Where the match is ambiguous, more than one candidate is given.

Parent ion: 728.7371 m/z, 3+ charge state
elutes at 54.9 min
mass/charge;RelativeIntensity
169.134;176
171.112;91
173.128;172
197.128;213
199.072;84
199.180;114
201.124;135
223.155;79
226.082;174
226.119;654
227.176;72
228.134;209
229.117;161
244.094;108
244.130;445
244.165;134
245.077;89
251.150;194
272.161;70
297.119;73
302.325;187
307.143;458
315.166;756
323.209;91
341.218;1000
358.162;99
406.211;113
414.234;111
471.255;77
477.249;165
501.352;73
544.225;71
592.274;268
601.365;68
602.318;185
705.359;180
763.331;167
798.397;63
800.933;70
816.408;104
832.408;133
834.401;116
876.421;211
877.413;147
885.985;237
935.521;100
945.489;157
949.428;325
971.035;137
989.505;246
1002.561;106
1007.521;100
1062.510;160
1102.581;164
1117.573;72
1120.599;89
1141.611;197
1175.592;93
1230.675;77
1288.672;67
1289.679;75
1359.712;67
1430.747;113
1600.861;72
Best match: [Carbamyl]-TVAVGIIQEIDKEEFKPPK (probable, 85%)
Formula: C99H162N24O31; Mass error: +2.6 ppm; Precursor neutral mass: 2183.189 Da
Explained peaks:
341.218 y3+
315.166 b3+
226.119 b2-H2O+
244.130 b2+
885.985 y15++
228.134 AVG internal
244.165 y2+
414.234 b4+
1002.561 y8+
935.521 y16++
358.162 EID internal
171.112 y3++
323.209 y3-H2O+
1230.675 y10+
471.255 b5+
1600.861 y13+
800.933 y13++
1359.712 y11+

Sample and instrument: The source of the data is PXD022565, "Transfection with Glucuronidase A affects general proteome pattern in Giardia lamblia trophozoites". Organism: Giardia duodenalis assemblage B. Experimental condition: strain: WBC6; material: trophozoites; genotype: wild type (untransfected); medium: modified TYI-S-33. Protease for the digest: trypsin. Setup: Q Exactive HF, HCD.